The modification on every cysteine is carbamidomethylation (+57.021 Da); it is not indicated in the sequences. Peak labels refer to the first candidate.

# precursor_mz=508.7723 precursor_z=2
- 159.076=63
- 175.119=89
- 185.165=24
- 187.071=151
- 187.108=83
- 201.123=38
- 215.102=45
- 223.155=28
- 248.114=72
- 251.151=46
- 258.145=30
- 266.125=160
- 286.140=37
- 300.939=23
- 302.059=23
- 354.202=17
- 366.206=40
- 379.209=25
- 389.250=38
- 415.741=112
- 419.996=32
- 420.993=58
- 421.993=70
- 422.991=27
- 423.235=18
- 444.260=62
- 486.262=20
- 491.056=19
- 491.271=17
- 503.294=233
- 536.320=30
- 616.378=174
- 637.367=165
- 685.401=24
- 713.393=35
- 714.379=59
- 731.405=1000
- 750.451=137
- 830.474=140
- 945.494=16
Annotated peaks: 175.119: y1, 389.250: y2, 503.294: y3, 616.378: y4, 731.405: y5, 366.206: y5^2, 830.474: y6, 415.741: y6^2, 945.494: y7, 187.071: b2, 286.140: b3, 486.262: y3-NH3, 713.393: y5-H2O, 714.379: y5-NH3, 159.076: a2, 258.145: a3, 187.108: internal DV-CO, 215.102: internal DV
Best hit: ADVDLNK[+86.0368]R
Confidence: probable, 90%
Lower-ranked matches: none close
Monoisotopic mass: 1015.5298 Da
Mass error: +0.2 ppm
Bonds covered: 7 of 7
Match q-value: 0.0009
Observed mass: 1015.530 Da

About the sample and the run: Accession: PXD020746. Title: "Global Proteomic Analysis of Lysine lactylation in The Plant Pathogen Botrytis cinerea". The sample: organism: Botrytis cinerea; strain: B05.10; material: mycelium; genotype: wild type; medium: YEPD; extract: anti-lactyllysine enriched tryptic peptides. Proteins were cut into peptides with trypsin. Acquisition: HCD on Q Exactive HF.